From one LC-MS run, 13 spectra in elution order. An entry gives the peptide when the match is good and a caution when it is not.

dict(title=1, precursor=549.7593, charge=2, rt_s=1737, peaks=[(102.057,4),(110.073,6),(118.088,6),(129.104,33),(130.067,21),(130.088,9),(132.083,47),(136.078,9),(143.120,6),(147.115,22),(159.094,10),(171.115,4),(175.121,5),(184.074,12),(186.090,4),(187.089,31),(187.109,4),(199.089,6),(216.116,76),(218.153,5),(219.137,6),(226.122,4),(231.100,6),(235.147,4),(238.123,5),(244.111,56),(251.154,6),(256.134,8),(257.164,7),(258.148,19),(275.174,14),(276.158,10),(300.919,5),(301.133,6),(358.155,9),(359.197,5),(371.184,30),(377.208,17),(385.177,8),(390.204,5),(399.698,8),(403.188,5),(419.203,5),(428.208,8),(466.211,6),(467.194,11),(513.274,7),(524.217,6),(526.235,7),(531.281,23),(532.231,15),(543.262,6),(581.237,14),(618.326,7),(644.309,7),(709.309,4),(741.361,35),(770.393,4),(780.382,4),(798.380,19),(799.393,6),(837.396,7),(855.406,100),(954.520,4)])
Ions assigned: {"immonium H": 110.073, "y1-H2O+": 129.104, "y1-NH3+": 130.088, "y1+": 147.115, "immonium W": 159.094, "a2+": 216.116, "internal-GPT-H2O": 238.123, "b2+": 244.111, "internal-GPT": 256.134, "y2-H2O+": 257.164, "y2-NH3+": 258.148, "y2+": 275.174, "b3+": 301.133, "b4+": 358.155, "y6++": 371.184, "y3+": 390.204, "y7++": 399.698, "y8-H2O++": 419.203, "y8++": 428.208, "internal-PTH(+15.99)D": 467.194, "y4-NH3+": 526.235, "y4+": 543.262, "y5+": 644.309, "b7+": 709.309, "y6+": 741.361, "y7-H2O+": 780.382, "y7+": 798.380, "y8-H2O+": 837.396, "y8+": 855.406}
Proposed peptide: GWGGPTH(+15.99)DQK
Confidence: 90%
Alternatives: -
Bonds covered: 8 of 9; Measured neutral mass: 1097.504 Da

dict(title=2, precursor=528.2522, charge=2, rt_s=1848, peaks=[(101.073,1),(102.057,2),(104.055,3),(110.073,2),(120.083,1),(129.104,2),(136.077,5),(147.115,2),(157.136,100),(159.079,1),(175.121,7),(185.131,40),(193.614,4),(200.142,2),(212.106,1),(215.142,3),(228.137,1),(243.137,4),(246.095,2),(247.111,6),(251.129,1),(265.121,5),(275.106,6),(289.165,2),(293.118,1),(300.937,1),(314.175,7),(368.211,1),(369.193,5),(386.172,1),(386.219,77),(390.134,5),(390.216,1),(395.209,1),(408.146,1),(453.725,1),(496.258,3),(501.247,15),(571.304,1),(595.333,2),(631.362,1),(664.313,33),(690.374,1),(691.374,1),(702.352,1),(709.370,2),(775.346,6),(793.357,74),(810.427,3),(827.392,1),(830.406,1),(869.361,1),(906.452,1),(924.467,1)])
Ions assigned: {"immonium M": 104.055, "immonium Y": 136.077, "y1+": 175.121, "b2+": 246.095, "y5-H2O++": 289.165, "y3+": 395.209, "y4+": 496.258, "y5+": 595.333, "y6+": 709.370, "y7+": 810.427, "y8-H2O+": 906.452, "y8+": 924.467}
Proposed peptide: MNTNVTYGR
Confidence: 75%
Alternatives: -
Measured neutral mass: 1054.490 Da

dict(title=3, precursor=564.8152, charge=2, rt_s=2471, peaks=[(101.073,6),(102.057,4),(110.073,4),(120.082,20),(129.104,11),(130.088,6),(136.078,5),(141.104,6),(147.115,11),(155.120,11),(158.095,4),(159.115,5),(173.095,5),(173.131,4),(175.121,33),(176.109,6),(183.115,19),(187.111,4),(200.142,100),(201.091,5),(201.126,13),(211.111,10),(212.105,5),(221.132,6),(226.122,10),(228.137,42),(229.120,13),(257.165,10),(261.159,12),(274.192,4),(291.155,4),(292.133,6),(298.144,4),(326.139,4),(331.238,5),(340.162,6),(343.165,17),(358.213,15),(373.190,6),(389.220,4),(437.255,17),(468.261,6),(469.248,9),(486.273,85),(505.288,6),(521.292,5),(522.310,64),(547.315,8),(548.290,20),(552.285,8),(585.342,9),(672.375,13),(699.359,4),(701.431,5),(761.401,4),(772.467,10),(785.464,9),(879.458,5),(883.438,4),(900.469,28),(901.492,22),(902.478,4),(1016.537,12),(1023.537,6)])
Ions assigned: {"immonium Q": 101.073, "y1-H2O+": 129.104, "y1-NH3+": 130.088, "y1+": 147.115, "internal-SV-CO": 159.115, "internal-LS-CO": 173.131, "internal-LS-H2O": 183.115, "internal-SV": 187.111, "a2+": 200.142, "internal-LS": 201.126, "b2-NH3+": 211.111, "internal-PQ": 226.122, "b2+": 228.137, "internal-LD": 229.120, "y2+": 261.159, "b3-NH3+": 326.139, "b3+": 343.165, "y3+": 389.220, "y4-H2O+": 468.261, "y4-NH3+": 469.248, "y4+": 486.273, "y5+": 585.342, "y6+": 672.375, "y7+": 785.464}
Proposed peptide: NLDLSVPQNK as its M+1 isotope
Confidence: 99%
Alternatives: -
Bonds covered: 8 of 9; Measured neutral mass: 1127.616 Da (M+1 peak)

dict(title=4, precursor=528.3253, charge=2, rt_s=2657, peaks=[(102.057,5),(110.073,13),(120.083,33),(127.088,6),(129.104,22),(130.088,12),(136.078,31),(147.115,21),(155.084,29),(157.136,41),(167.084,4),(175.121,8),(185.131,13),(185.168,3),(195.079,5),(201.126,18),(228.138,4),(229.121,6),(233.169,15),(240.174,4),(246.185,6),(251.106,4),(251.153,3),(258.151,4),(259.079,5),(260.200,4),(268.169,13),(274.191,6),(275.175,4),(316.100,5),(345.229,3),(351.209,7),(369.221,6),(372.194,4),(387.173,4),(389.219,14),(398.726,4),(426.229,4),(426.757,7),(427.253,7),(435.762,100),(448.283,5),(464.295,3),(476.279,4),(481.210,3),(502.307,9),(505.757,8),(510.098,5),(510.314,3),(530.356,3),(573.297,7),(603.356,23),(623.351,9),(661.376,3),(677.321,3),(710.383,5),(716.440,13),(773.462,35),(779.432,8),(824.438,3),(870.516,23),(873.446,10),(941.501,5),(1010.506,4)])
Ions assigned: {"internal-PG-CO": 127.088, "y1-H2O+": 129.104, "y1-NH3+": 130.088, "y1+": 147.115, "internal-PG": 155.084, "a2+": 157.136, "b2+": 185.131, "internal-IN": 228.138, "y2-NH3+": 258.151, "internal-LPG": 268.169, "y2+": 275.175, "internal-PGLT": 369.221, "y3-NH3+": 372.194, "y3+": 389.219, "y8-H2O++": 426.757, "y8-NH3++": 427.253, "y8++": 435.762, "y4+": 502.307, "y5+": 603.356, "y6+": 716.440, "y7+": 773.462, "y8+": 870.516}
Proposed peptide: ALPGLTINQK as its M+1 isotope
Confidence: 99%
Alternatives: -
Bonds covered: 8 of 9; Measured neutral mass: 1054.636 Da (M+1 peak)

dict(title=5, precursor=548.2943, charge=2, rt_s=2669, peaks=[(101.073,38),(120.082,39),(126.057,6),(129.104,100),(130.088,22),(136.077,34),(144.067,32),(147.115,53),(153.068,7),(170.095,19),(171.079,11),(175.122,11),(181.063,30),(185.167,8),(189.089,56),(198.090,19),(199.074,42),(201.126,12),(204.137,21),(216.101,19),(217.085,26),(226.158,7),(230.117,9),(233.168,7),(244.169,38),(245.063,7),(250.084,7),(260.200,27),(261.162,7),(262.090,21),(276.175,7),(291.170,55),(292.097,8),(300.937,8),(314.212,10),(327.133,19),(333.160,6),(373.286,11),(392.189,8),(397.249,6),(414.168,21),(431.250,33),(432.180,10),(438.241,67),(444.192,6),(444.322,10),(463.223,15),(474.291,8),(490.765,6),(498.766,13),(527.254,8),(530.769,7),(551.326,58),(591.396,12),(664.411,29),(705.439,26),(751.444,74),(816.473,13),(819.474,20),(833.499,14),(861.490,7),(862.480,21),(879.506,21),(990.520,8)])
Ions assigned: {"immonium Q": 101.073, "immonium F": 120.082, "y1-H2O+": 129.104, "y1-NH3+": 130.088, "y1+": 147.115, "b2-CH4SO+": 198.090, "b2-NH3+": 245.063, "y2+": 260.200, "b2+": 262.090, "y3+": 373.286, "y4+": 444.322, "y5+": 591.396, "y6+": 705.439, "y7-NH3+": 816.473, "y7+": 833.499}
Proposed peptide: NM(+15.99)QNFALLK as its M+1 isotope
Confidence: 99%
Alternatives: -
Bonds covered: 7 of 8; Measured neutral mass: 1094.574 Da (M+1 peak)

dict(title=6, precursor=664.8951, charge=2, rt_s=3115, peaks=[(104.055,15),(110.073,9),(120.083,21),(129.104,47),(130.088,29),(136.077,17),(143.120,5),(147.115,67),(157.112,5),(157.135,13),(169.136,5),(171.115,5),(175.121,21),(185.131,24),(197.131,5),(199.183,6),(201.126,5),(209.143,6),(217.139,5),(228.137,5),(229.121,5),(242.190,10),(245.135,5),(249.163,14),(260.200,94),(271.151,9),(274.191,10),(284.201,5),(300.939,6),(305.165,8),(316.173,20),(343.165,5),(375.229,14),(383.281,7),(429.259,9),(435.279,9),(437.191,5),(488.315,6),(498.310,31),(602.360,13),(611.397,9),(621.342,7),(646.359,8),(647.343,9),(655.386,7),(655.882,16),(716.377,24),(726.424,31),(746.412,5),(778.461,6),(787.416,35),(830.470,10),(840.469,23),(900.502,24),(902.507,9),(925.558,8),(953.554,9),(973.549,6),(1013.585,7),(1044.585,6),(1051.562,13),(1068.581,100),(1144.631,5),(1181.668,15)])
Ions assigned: {"y1-H2O+": 129.104, "y1-NH3+": 130.088, "y1+": 147.115, "internal-LD-CO": 201.126, "internal-NL": 228.137, "internal-LD": 229.121, "y2-H2O+": 242.190, "y2+": 260.200, "internal-LDN": 343.165, "y3+": 375.229, "b3+": 383.281, "y4+": 488.315, "b4+": 498.310, "y5+": 602.360, "b5+": 611.397, "prec-H2O++": 655.386, "prec-NH3++": 655.882, "b6+": 726.424, "y7+": 830.470, "b7+": 840.469, "a8+": 925.558, "b8+": 953.554, "b9-NH3+": 1051.562, "b9+": 1068.581, "b10+": 1181.668}
Proposed peptide: RILDLDNLDLK as its M+1 isotope
Confidence: 99%
Alternatives: -
Bonds covered: 8 of 10; Measured neutral mass: 1327.776 Da (M+1 peak)

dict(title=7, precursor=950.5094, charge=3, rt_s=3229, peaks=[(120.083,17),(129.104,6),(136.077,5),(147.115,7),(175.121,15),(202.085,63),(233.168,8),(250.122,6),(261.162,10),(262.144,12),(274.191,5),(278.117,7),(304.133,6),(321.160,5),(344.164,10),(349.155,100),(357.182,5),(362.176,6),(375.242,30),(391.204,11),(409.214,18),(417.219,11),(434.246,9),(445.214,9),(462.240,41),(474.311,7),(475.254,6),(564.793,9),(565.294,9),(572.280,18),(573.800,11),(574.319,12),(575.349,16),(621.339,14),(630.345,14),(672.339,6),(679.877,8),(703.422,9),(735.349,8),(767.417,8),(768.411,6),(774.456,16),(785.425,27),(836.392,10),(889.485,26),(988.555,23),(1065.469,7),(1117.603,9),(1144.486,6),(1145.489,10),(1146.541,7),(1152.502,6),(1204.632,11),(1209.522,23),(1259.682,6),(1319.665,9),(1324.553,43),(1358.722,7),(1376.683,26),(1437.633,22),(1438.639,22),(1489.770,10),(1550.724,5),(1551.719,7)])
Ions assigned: {"immonium Y": 136.077, "y1+": 175.121, "y2+": 274.191, "internal-QTN": 344.164, "internal-PYT": 362.176, "y3+": 375.242, "y4+": 474.311, "b10-H2O++": 564.793, "b10-H2O++ isotope": 565.294, "b10++": 573.800, "b11-H2O++": 621.339, "b11++": 630.345, "b6+": 672.339, "b12++": 679.877, "y6+": 703.422, "b7-H2O+": 767.417, "y7+": 774.456, "b7+": 785.425, "y8+": 889.485, "y9+": 988.555, "y10+": 1117.603, "y11+": 1204.632, "b11+": 1259.682, "y12+": 1319.665, "y13+": 1376.683, "y14+": 1489.770}
Proposed peptide: EAQTNKIPYTLVLGDSEVDAQTVTVR as its M+2 isotope
Confidence: 99%
Alternatives: -
Bonds covered: 17 of 25; Measured neutral mass: 2848.506 Da (M+2 peak)

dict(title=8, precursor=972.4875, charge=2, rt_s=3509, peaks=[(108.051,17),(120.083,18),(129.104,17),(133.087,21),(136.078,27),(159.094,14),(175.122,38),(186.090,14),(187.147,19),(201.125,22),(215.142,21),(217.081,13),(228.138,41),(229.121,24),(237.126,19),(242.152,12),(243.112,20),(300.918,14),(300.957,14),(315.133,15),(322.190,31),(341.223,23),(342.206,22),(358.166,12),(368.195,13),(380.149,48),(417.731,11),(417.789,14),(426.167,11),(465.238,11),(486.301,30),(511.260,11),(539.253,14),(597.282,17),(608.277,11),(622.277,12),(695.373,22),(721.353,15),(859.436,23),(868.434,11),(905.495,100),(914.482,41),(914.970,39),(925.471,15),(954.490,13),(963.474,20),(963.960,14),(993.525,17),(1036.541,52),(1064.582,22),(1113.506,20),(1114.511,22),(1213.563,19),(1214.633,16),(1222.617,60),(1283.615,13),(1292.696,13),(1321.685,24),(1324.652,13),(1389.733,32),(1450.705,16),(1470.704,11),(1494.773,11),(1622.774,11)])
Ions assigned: {"immonium Y": 136.078, "immonium W": 159.094, "y1+": 175.122, "a2+": 237.126, "internal-IEV": 342.206, "internal-DIE": 358.166, "b3+": 380.149, "b5+": 622.277, "b6+": 721.353, "y7+": 905.495, "prec-NH3++": 963.474, "y8+": 1036.541, "y9+": 1222.617, "y10+": 1321.685, "y11+": 1450.705}
Proposed peptide: TYDIEVWMPQQTLYR as its M+1 isotope
Confidence: 99%
Alternatives: -
Bonds covered: 7 of 14; Measured neutral mass: 1942.960 Da (M+1 peak)

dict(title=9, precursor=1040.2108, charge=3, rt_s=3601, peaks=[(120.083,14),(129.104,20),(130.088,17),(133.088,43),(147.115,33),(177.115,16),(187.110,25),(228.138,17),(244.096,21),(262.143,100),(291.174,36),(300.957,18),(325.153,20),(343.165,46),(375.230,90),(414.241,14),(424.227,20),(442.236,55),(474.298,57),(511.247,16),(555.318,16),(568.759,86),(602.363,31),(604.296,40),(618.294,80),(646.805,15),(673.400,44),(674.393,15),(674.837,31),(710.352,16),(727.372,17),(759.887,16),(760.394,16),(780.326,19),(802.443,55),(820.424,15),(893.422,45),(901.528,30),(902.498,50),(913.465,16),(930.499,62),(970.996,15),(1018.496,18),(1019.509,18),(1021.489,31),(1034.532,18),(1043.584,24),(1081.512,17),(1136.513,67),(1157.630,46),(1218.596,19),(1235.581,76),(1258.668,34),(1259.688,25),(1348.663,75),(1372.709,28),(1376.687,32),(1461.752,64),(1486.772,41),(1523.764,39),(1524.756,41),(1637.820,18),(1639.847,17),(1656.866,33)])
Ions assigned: {"y1-H2O+": 129.104, "y1-NH3+": 130.088, "y1+": 147.115, "a2+": 187.110, "internal-LN": 228.138, "internal-QD": 244.096, "y2+": 262.143, "internal-QDV": 343.165, "y3+": 375.230, "internal-LQEA": 442.236, "y4+": 474.298, "b10++": 511.247, "b11++": 568.759, "y5+": 602.363, "b12++": 618.294, "y6+": 673.400, "b13++": 674.837, "b15++": 759.887, "b15++ isotope": 760.394, "b8+": 780.326, "y7+": 802.443, "y15-NH3++": 820.424, "b9+": 893.422, "y8-NH3+": 913.465, "y8+": 930.499, "b10+": 1021.489, "y9+": 1043.584, "b11+": 1136.513, "y10+": 1157.630, "b12+": 1235.581, "y11+": 1258.668, "b13+": 1348.663, "y12+": 1372.709, "b14+": 1461.752, "y13+": 1486.772, "y15-NH3+": 1639.847, "y15+": 1656.866}
Proposed peptide: DVDAGNHAIQDVLIGLNNTNLQEAQVIDK as its M+1 isotope
Confidence: 98%
Alternatives: -
Bonds covered: 21 of 28; Measured neutral mass: 3117.611 Da (M+1 peak)

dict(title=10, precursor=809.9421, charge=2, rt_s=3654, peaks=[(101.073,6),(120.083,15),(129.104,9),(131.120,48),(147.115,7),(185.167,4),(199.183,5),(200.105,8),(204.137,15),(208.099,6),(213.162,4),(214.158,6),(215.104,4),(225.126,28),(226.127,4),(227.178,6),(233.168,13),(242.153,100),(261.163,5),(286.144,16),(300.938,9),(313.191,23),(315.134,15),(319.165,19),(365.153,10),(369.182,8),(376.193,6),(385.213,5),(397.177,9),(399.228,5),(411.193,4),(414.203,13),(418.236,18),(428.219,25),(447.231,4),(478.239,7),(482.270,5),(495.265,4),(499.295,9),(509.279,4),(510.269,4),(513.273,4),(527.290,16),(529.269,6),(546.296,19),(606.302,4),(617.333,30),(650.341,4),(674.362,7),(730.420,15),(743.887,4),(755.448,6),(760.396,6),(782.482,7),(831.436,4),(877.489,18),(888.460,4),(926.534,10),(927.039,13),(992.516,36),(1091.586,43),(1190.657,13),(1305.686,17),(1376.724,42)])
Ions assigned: {"immonium Q": 101.073, "immonium F": 120.083, "y1-H2O+": 129.104, "y1+": 147.115, "internal-QA": 200.105, "y2+": 204.137, "a2+": 214.158, "internal-DV": 215.104, "b2-NH3+": 225.126, "internal-FL-CO": 233.168, "b2+": 242.153, "internal-FL": 261.163, "internal-ADV": 286.144, "b3+": 313.191, "internal-QAD": 315.134, "y3+": 319.165, "internal-DFL": 376.193, "internal-ADVV": 385.213, "b4-NH3+": 411.193, "internal-QADV": 414.203, "y4+": 418.236, "b4+": 428.219, "internal-DFLA": 447.231, "a5+": 499.295, "b5-H2O+": 509.279, "b5+": 527.290, "y5-NH3+": 529.269, "y5+": 546.296, "y6+": 617.333, "y7+": 730.420, "y14-H2O++": 743.887, "y8+": 877.489, "b8+": 888.460, "y9+": 992.516, "y10+": 1091.586, "y11+": 1190.657, "y12+": 1305.686, "y13+": 1376.724}
Proposed peptide: LQADVVDFLAQVN(+0.98)GK as its M+1 isotope
Confidence: 90%
Alternatives: -
Bonds covered: 13 of 14; Measured neutral mass: 1617.870 Da (M+1 peak)

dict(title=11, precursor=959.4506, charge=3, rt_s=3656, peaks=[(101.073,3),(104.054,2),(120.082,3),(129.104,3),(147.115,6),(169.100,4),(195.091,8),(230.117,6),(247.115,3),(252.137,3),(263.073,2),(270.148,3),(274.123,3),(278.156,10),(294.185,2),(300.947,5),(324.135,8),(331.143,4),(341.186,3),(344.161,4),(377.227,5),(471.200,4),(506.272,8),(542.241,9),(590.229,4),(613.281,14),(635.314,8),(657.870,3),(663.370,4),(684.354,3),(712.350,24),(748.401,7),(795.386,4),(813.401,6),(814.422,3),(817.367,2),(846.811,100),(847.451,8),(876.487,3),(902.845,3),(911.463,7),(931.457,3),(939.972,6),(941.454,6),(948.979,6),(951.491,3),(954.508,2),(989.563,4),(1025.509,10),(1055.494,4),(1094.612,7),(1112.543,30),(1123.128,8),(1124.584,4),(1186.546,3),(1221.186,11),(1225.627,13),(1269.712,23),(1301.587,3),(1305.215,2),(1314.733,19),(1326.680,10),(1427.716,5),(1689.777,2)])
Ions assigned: {"immonium Q": 101.073, "immonium M": 104.054, "immonium F": 120.082, "y1-H2O+": 129.104, "y1+": 147.115, "b2+": 195.091, "internal-TQ": 230.117, "internal-DM(+15.99)": 263.073, "y2+": 278.156, "b3+": 324.135, "internal-TQN": 344.161, "y3+": 377.227, "b4+": 471.200, "y4+": 506.272, "b5+": 542.241, "b6+": 613.281, "y5+": 635.314, "a7+": 684.354, "b7+": 712.350, "y6+": 748.401, "b8-H2O+": 795.386, "b8+": 813.401, "y7+": 911.463, "b9+": 941.454, "y8+": 1025.509, "b10+": 1055.494, "y9+": 1112.543, "b11+": 1186.546, "y10+": 1225.627, "b12+": 1301.587, "y11+": 1326.680, "y12+": 1427.716, "y14+": 1689.777}
Proposed peptide: GHEFAAVTQNMDM(+15.99)TTLSNYLEEVMK as its M+1 isotope
Confidence: 98%
Alternatives: -
Bonds covered: 23 of 24; Measured neutral mass: 2875.330 Da (M+1 peak)

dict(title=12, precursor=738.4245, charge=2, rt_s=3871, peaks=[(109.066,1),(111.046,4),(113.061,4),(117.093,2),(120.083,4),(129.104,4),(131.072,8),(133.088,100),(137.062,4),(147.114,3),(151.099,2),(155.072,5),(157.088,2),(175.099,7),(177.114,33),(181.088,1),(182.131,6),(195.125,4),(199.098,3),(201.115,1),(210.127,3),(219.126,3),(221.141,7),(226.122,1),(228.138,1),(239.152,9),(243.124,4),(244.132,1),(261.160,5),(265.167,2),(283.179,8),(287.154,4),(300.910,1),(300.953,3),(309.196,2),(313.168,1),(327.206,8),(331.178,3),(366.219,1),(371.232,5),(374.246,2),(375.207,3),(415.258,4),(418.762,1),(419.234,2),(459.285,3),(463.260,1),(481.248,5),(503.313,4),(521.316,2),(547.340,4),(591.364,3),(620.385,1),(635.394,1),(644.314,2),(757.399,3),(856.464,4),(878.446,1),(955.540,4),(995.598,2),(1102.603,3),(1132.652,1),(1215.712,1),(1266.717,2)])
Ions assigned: {"immonium F": 120.083, "y1-H2O+": 129.104, "y1+": 147.114, "b2-H2O+": 210.127, "b2+": 228.138, "y2-NH3+": 244.132, "y2+": 261.160, "b4-H2O+": 366.219, "y3+": 374.246, "b5+": 481.248, "y4+": 521.316, "y5+": 620.385, "b6+": 644.314, "b7+": 757.399, "b8+": 856.464, "b9+": 955.540, "y8+": 995.598, "b10+": 1102.603}
Proposed peptide: QVGVD(-18.01)YLVVFLNK
Confidence: 35%
Alternatives: -
Measured neutral mass: 1474.834 Da

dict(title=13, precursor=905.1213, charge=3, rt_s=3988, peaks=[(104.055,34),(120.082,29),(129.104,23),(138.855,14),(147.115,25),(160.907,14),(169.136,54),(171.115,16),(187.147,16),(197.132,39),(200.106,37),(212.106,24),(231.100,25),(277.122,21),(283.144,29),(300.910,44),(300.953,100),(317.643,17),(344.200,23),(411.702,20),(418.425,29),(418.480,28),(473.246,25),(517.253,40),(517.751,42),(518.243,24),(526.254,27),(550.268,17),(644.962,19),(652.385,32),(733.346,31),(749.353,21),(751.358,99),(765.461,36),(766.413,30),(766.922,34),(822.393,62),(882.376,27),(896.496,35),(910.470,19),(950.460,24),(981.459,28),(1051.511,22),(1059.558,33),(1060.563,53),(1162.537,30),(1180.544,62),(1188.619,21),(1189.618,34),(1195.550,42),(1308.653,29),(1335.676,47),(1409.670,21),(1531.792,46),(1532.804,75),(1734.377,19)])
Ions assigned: {"immonium M": 104.055, "immonium F": 120.082, "y1-H2O+": 129.104, "y1+": 147.115, "b6-H2O++": 317.643, "internal-PVF": 344.200, "b8++": 411.702, "internal-EPVF": 473.246, "b10-H2O++": 517.253, "b10-NH3++": 517.751, "b10++": 526.254, "y6+": 652.385, "b7-H2O+": 733.346, "b7+": 751.358, "y7+": 765.461, "y13++": 766.413, "y13++ isotope": 766.922, "b8+": 822.393, "y8+": 896.496, "b9+": 950.460, "b10+": 1051.511, "y9+": 1059.558, "y9+ isotope": 1060.563, "b11-H2O+": 1162.537, "b11+": 1180.544, "y10+": 1188.619, "y10+ isotope": 1189.618, "y11+": 1335.676, "y13+": 1531.792, "y13+ isotope": 1532.804}
Proposed peptide: HANNQSVAQTEPVFEYMLTALGYK as its M+2 isotope
Confidence: 90%
Alternatives: -
Bonds covered: 12 of 23; Measured neutral mass: 2712.342 Da (M+2 peak)

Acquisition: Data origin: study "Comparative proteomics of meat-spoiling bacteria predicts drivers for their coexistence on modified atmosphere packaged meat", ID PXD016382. Digestion enzyme: trypsin. Mass spectrometer: Q Exactive HF-X. Fragmentation method: HCD.